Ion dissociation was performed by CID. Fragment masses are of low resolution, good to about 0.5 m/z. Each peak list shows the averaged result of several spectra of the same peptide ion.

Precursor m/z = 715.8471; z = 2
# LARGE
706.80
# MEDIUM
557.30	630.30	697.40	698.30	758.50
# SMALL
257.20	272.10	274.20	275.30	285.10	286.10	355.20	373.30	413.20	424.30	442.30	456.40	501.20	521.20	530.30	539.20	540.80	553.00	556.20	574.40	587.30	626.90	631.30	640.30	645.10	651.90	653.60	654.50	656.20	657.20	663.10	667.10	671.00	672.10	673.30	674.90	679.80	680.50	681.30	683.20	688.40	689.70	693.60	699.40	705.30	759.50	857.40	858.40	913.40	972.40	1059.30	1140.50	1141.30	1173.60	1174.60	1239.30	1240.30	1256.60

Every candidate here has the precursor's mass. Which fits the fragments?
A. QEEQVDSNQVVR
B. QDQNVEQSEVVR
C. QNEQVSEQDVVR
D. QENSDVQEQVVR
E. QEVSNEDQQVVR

D: QENSDVQEQVVR.

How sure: near certain
Explained peaks:
m/z 274.20: y2
m/z 373.30: y3
m/z 501.20: y4
m/z 630.30: y5
m/z 758.50: y6
m/z 857.40: y7
m/z 972.40: y8
m/z 1173.60: y10
m/z 587.30: y10^2+
m/z 651.90: y11^2+
m/z 673.30: b6
m/z 1256.60: b11
m/z 556.20: b5-H2O
m/z 557.30: b5-NH3
m/z 656.20: b6-NH3
m/z 913.40: b8-NH3
m/z 1140.50: b10-NH3
m/z 706.80: parent-H2O^2+
m/z 631.30: y5 isotope
m/z 657.20: b6-NH3 isotope
m/z 759.50: y6 isotope
m/z 858.40: y7 isotope
m/z 1141.30: b10-NH3 isotope
m/z 1174.60: y10 isotope